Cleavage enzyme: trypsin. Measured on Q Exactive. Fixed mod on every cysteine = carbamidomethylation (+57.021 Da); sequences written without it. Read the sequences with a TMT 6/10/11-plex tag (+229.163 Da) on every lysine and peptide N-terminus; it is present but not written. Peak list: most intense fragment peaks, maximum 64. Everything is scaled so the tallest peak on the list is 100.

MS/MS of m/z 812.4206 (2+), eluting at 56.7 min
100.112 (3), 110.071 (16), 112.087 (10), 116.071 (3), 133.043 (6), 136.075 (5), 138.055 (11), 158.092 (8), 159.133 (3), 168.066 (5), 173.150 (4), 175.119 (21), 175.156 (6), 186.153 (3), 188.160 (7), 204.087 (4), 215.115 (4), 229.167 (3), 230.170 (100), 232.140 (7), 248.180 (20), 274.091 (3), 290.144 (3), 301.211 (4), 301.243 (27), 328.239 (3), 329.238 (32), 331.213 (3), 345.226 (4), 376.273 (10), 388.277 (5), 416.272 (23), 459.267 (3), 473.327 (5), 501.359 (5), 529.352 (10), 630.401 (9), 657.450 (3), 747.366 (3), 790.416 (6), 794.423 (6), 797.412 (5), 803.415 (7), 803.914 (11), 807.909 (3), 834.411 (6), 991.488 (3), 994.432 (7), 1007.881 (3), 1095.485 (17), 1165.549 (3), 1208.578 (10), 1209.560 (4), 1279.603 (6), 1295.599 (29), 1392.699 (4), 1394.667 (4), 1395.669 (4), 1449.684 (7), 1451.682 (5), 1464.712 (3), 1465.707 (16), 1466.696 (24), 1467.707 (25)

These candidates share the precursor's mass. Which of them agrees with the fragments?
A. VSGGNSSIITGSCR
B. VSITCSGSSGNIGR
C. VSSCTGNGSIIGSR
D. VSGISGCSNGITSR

It's B: VSITCSGSSGNIGR. The number of matched b and y ions is 5 for A, 17 for B, 5 for C and 5 for D.

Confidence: 0.99
What each peak is:
230.17 → tag ion
329.24 → b1
1295.60 → y13
301.24 → a1
416.27 → b2
175.12 → y1
1095.49 → y11
803.91 → prec-NH3 2+
529.35 → b3
1208.58 → y12
112.09 → Imm-R-NH3
630.40 → b4
158.09 → y1-NH3
232.14 → y2
994.43 → y10
803.42 → prec-H2O 2+
834.41 → y9
1279.60 → b11
133.04 → Imm-C(cam)
501.36 → a3
388.28 → a2
345.23 → y3
215.12 → y2-NH3
1392.70 → b12
747.37 → y8
459.27 → y4
1165.55 → b10